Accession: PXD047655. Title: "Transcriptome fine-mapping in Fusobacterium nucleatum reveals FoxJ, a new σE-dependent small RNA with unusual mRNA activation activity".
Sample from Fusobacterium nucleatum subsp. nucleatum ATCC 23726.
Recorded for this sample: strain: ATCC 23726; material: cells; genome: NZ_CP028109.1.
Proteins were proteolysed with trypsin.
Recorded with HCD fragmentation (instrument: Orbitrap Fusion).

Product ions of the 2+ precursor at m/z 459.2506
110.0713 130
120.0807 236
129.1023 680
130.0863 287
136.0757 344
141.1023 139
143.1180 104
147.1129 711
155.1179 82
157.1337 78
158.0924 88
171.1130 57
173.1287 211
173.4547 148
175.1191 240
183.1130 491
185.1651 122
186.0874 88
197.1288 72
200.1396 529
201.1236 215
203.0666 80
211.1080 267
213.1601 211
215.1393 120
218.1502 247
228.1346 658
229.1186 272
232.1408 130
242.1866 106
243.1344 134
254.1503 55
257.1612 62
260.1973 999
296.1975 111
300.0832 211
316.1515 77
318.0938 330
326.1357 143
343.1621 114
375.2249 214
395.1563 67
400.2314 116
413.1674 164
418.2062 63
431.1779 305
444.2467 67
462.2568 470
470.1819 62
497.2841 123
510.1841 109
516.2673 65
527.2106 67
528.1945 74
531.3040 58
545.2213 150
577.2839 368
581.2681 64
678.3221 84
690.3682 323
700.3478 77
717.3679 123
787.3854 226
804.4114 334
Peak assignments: y1 +K at 147.1129 | y2 +L at 260.1973 | y3 +D at 375.2249 | y4 +S at 462.2568 | y5 +D at 577.2839 | y6 +L at 690.3682 | y7 +N at 804.4114 | b2 +IN at 228.1346 | y1-H2O at 129.1023 | y1-NH3 at 130.0863 | y2-H2O at 242.1866 | y4-H2O at 444.2467 | y7-NH3 at 787.3854 | b2-NH3 at 211.1080 | a2 at 200.1396 | int. LD-CO at 201.1236 | int. DS at 203.0666 | int. LD at 229.1186 | int. DSD-H2O at 300.0832 | int. LDS at 316.1515 | int. DSD at 318.0938 | int. NLD at 343.1621 | int. LDSD at 431.1779
Proposed peptides:
#1 INLDSDLK, confident, 99%
Mods: none
Chemical formula: C39H68N10O15
Intensity explained: 60%
Cleavages seen: 7 of 7
Protein match: Outer membrane efflux protein (tolC, D5REV9)
Residues: 236-243
Species: Fusobacterium nucleatum
Precursor neutral mass: 916.487 Da